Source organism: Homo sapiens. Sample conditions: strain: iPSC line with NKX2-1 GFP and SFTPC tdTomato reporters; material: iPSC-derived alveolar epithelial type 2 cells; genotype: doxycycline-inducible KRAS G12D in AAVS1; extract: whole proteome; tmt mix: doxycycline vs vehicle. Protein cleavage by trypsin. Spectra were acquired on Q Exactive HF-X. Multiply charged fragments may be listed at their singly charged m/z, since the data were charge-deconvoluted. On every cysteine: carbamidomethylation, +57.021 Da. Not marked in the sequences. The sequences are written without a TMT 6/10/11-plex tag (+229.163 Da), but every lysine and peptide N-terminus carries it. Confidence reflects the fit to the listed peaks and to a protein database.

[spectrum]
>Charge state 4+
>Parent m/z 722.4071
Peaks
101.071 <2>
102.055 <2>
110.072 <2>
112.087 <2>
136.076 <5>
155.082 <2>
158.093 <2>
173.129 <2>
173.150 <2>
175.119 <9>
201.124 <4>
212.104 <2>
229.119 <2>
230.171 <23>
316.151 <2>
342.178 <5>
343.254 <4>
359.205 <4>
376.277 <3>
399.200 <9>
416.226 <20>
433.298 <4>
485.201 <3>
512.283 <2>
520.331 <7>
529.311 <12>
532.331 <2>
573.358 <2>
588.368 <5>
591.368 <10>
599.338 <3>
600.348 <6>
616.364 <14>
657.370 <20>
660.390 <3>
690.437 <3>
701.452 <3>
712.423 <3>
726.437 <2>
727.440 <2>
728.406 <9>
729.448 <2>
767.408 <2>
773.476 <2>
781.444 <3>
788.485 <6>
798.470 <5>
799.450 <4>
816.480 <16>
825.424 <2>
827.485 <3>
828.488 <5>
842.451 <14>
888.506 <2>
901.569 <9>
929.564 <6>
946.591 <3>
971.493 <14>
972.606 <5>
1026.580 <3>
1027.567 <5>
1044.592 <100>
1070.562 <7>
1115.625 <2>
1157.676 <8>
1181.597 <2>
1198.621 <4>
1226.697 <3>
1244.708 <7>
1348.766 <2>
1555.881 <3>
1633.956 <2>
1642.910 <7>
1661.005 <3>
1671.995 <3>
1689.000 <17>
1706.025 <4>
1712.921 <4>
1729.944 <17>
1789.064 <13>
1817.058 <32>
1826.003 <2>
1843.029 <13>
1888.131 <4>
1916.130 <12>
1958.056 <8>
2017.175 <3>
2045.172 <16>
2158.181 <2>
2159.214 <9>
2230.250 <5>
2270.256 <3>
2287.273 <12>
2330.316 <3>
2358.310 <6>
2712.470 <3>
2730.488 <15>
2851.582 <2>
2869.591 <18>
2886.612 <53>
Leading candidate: RTELSIDISSKQVENAGAIGPSR, 99%
Mods: only the fixed ones | Molecular formula: C117[13C]8H214N34[15N]2O41 | Precursor error: +0.6 ppm | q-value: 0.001 | Taxon: Homo sapiens | Observed mass: 2885.599 Da | Order not fixed by the main ion series: R1-E3, P21-S22
Explained peaks:
mz,ion
101.071,Imm-Q
102.055,Imm-E
112.087,Imm-R-NH3
155.082,internal GP
158.093,y(1)-NH3
173.129,internal LS-CO
175.119,y(1)
201.124,internal LS
229.119,internal ID
230.171,whole tag
316.151,internal SID
342.178,y(3)-NH3
359.205,y(3)
399.200,y(4)-NH3
416.226,y(4)
512.283,y(5)-NH3
529.311,y(5)
532.331,internal SSK
573.358,internal SKQ
588.368,a(3)
599.338,b(3)-NH3
600.348,y(6)
616.364,b(3)
657.370,y(7)
660.390,internal SSKQ
701.452,a(4)
712.423,b(4)-NH3
728.406,y(8)
729.448,b(4)
788.485,a(5)
798.470,b(5)-H2O
799.450,b(5)-NH3
816.480,b(5)
825.424,y(9)-NH3
842.451,y(9)
901.569,a(6)
929.564,b(6)
971.493,y(10)
1026.580,b(7)-H2O
1027.567,b(7)-NH3
1044.592,b(7)
1070.562,y(11)
1115.625,b(16)++
1157.676,b(8)
1181.597,y(12)-NH3
1198.621,y(12)
1226.697,b(9)-H2O
1244.708,b(9)
1555.881,y(13)
1642.910,y(14)
1661.005,a(11)
1689.000,b(11)
1712.921,y(15)-NH3
1729.944,y(15)
1789.064,a(12)
1817.058,b(12)
1826.003,y(16)-NH3
1843.029,y(16)
1888.131,a(13)
1916.130,b(13)
1958.056,y(17)
2017.175,a(14)
2045.172,b(14)
2158.181,y(19)
2159.214,b(15)
2230.250,b(16)
2270.256,b(17)-NH3
2287.273,b(17)
2330.316,a(18)
2358.310,b(18)
2886.612,precursor